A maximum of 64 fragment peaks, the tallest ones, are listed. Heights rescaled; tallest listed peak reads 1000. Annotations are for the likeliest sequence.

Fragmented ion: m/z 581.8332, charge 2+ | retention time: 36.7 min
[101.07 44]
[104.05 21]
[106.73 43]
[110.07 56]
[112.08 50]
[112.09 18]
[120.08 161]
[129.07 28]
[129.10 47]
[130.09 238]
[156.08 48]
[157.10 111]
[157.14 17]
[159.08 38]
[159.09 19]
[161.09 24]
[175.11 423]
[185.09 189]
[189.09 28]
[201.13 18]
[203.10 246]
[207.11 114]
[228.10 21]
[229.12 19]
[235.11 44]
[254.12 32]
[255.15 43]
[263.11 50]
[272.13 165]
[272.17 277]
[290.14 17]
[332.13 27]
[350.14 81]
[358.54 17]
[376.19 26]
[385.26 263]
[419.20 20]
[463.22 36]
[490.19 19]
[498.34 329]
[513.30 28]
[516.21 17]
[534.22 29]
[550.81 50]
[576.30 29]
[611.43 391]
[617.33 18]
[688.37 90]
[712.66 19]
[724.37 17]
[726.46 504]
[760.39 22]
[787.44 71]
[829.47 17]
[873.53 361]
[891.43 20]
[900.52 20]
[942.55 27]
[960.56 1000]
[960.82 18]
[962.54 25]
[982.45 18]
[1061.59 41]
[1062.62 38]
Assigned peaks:
272.17	y2 +PR
385.26	y3 +L
498.34	y4 +L
611.43	y5 +L
726.46	y6 +D
873.53	y7 +F
960.56	y8 +S
203.10	b2 +TT
290.14	b3 +S
255.15	y2-NH3
942.55	y8-H2O
185.09	b2-H2O
272.13	b3-H2O
534.22	b5-H2O
760.39	b7-H2O
175.11	a2
161.09	int. TS-CO
189.09	int. TS
201.13	int. DL-CO
207.11	int. SF-CO
229.12	int. DL
235.11	int. SF
332.13	int. SFD-H2O
350.14	int. SFD
463.22	int. SFDL
112.09	imm R-NH3
120.08	imm F
Rank 1: TTSFDLLLPR, secure
Mods: none
Elemental formula: C53H87N13O16
Calculated monoisotopic mass: 1161.6394 Da
Matched intensity: 77%
Cleavages seen: 7 of 9
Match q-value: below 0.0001
Source protein: Trehalose-binding protein (C3Y92_16365, A0A4P6I443)
Position in protein: 502-511
Residues whose order the peaks leave open: P9-R10
Probably mixed in: FDIVAEVVDR, charge 2, m/z 581.81; its peaks: b2 263.11, b3 376.19, y5 617.33, y6 688.37, y7 787.44, y8 900.52

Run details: Recorded for this sample: material: cells; genotype: wild type; treatment: electron donor: methanol; dose: 20 mM; medium: sulfate basal medium with cobalt and vitamin B12; time: mid-exponential phase. The sample was digested using trypsin. Acquisition details: instrument Orbitrap Exploris 480, fragmentation HCD.